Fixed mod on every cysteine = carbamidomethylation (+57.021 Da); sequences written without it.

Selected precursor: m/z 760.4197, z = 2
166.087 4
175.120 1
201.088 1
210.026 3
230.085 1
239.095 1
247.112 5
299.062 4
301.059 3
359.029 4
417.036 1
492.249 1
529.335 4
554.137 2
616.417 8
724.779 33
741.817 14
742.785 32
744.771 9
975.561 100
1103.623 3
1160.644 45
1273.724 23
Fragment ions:
y_8	975.561
y_10	1160.644
y_11	1273.724
y_5	616.417
b_2	247.112
y_9	1103.623
y_1	175.120
Ranked matches:
1. VM(+15.99)IGQPFDTIKVR, probability 0.99
PTMs: oxidation on M2
Elemental formula: C68H114N18O19S
Intensity explained: 61%
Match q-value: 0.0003
Precursor neutral mass: 1518.825 Da
Stretches of unproven order: V1-M2, P6-D8, T9-V12

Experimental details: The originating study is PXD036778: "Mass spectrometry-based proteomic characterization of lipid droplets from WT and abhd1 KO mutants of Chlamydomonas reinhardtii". The sample was sourced from Chlamydomonas reinhardtii. Recorded for this sample: material: isolated lipid droplets; treatment: nitrogen starvation; genotype: wild type. Enzyme: trypsin. Source instrument: Q Exactive HF.